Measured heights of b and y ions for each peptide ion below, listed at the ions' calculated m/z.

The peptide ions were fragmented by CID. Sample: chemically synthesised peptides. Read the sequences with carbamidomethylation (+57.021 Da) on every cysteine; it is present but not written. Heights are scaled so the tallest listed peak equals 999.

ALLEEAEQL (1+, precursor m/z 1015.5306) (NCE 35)
298.213 3 b3
389.203 7 y3
427.255 27 b4
460.240 10 y4
556.298 135 b5
589.283 45 y5
627.335 303 b6
718.325 52 y6
756.377 647 b7
831.409 62 y7
884.436 999 b8
944.494 1 y8

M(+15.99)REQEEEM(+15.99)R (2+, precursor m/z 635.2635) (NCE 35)
304.144 84 b2
322.154 999 y2
433.186 257 b3
451.197 383 y3
580.240 239 y4
690.288 410 b5
709.282 121 y5
819.330 337 b6
837.341 57 y6
948.373 627 b7
966.383 170 y7

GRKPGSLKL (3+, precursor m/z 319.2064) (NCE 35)
132.102 165 y1
171.616 12 b3 2+
187.144 1 y3 2+
214.130 34 b2
220.142 29 b4 2+
248.653 17 b5 2+
260.197 22 y2
292.169 18 b6 2+
307.697 580 y6 2+
342.225 158 b3
348.711 130 b7 2+
371.745 13 y7 2+
373.281 18 y3
412.759 999 b8 2+
439.278 1 b4
460.313 26 y4
496.299 13 b5
517.334 34 y5
583.331 8 b6
614.387 9 y6
696.415 23 b7

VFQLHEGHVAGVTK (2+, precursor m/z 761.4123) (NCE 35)
247.144 69 b2
248.160 111 y2
347.229 39 y3
356.211 27 y7 2+
375.203 620 b3
404.250 257 y4
406.208 45 b7 2+
449.243 34 y9 2+
475.287 364 y5
488.287 183 b4
517.773 174 y10 2+
524.272 100 b9 2+
559.791 180 b10 2+
574.315 358 y11 2+
574.356 358 y6
588.301 492 b11 2+
625.346 336 b5
637.836 614 b12 2+
638.344 614 y12 2+
688.359 562 b13 2+
711.415 605 y7
711.878 605 y13 2+
754.388 365 b6
768.436 460 y8
811.410 134 b7
897.479 719 y9
948.469 238 b8
1034.538 999 y10
1047.537 460 b9
1118.574 338 b10
1147.622 696 y11
1175.596 135 b11
1274.664 444 b12
1275.680 256 y12
1375.712 59 b13

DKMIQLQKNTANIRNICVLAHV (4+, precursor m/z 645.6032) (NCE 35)
188.088 6 b3 2+
220.137 9 y4 2+
244.129 82 b2
255.145 135 y2
326.182 86 y3
329.188 18 b8 3+
361.203 15 y9 3+
365.202 16 b6 2+
367.202 19 b9 3+
375.170 96 b3
406.228 14 y7 2+
424.564 20 b11 3+
429.231 31 b7 2+
436.912 16 y11 3+
439.266 56 y4
462.578 19 b12 3+
463.250 27 y8 2+
488.254 130 b4
493.279 50 b8 2+
494.273 40 y13 3+
500.273 94 b13 3+
532.288 79 y14 3+
538.335 124 y5
541.300 137 y9 2+
550.300 83 b9 2+
552.307 111 b14 3+
574.986 212 y15 3+
590.321 88 b15 3+
597.842 190 y10 2+
600.824 207 b10 2+
617.672 676 y16 3+
628.016 648 b16 3+
636.342 511 b11 2+
654.864 97 y11 2+
655.367 183 y17 3+
681.359 265 b17 3+
690.382 359 y12 2+
693.364 114 b12 2+
698.053 361 y18 3+
698.365 361 y6
714.382 383 b18 3+
729.396 169 b6
735.748 999 y19 3+
740.906 487 y13 2+
752.077 287 b19 3+
775.756 140 b20 3+
797.928 682 y14 2+
811.449 91 y7
821.442 200 b21 3+
827.956 123 b14 2+
857.455 110 b7
861.975 250 y15 2+
884.978 71 b15 2+
925.492 69 y8
926.005 69 y16 2+
941.520 75 b16 2+
982.547 84 y17 2+
985.550 65 b8
1021.535 78 b17 2+
1046.576 42 y18 2+
1071.070 211 b18 2+
1081.594 9 y9
1099.593 4 b9
1127.612 52 b19 2+
1163.130 21 b20 2+
1168.638 1 y20 2+
1194.678 4 y10
1200.641 1 b10
1232.686 1 y21 2+
1271.678 3 b11
1654.906 1 b14
1964.086 1 y17

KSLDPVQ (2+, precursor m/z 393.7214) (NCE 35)
147.076 360 y1
216.134 3 b2
246.145 6 y2
271.153 3 b5 2+
320.687 36 b6 2+
329.218 45 b3
343.198 133 y3
444.245 140 b4
458.225 59 y4
541.298 20 b5
571.309 7 y5
640.366 999 b6
658.341 7 y6

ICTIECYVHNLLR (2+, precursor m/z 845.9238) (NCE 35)
274.122 43 b2
288.203 76 y2
375.170 83 b3
376.232 21 y6 2+
401.287 108 y3
488.254 59 b4
515.330 569 y4
588.762 27 b9 2+
602.301 123 y9 2+
617.296 63 b5
652.389 999 y5
658.843 182 y10 2+
702.326 128 b11 2+
709.366 613 y11 2+
751.457 448 y6
777.327 26 b6
789.382 591 y12 2+
914.521 410 y7
940.390 83 b7
1039.459 107 b8
1074.551 838 y8
1176.518 385 b9
1203.594 976 y9
1290.561 112 b10
1316.678 243 y10
1403.645 147 b11
1417.726 472 y11
1516.729 240 b12
1577.756 5 y12

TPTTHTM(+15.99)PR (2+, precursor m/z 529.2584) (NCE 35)
175.119 15 y1
199.108 23 b2
269.635 4 b5 2+
272.172 32 y2
300.155 7 b3
320.158 17 b6 2+
329.160 55 y5 2+
379.684 39 y6 2+
393.676 11 b7 2+
401.203 62 b4
430.208 163 y7 2+
442.203 12 b8 2+
478.735 103 y8 2+
520.255 999 y4
538.262 7 b5
639.310 20 b6
657.314 99 y5
758.361 69 y6
786.345 35 b7
859.409 36 y7
883.398 15 b8